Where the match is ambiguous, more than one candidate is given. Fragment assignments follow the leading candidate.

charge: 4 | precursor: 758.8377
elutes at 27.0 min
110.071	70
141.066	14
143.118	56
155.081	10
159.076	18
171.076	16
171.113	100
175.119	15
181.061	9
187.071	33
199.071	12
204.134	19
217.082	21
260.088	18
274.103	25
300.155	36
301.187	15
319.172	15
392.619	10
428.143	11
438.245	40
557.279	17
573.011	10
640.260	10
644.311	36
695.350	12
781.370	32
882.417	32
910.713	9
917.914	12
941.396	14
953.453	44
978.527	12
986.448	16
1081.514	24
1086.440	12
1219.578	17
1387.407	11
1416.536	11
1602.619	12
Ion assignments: y1 (175.12) | y3 (319.17) | y5 (557.28) | y6 (644.31) | y7 (781.37) | y8 (882.42) | y9 (953.45) | y10 (1081.51) | b2 (171.11) | b3 (300.16) | a2 (143.12) | internal SA-18 (141.07) | internal SA (159.08) | internal GE (187.07) | internal ES-18 (199.07) | internal ES (217.08) | internal SGD (260.09) | internal GES (274.10) | imm(H) (110.07)
What it could be:
1) LGESGDSESTVHGEGSADVHQATHSHTSGR, 90%
Mods: none | Monoisotopic mass: 3031.3252 Da | Species: Homo sapiens | Neutral mass: 3031.322 Da

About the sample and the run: The sample under study is from Homo sapiens. Experimental condition: clinical group: histologically normal; time: adult; material: rectum; extract: basic reversed-phase peptide fractionation; method: basic reversed-phase fractionation, LTQ Orbitrap Elite; fraction: 15. Fragmentation used: HCD.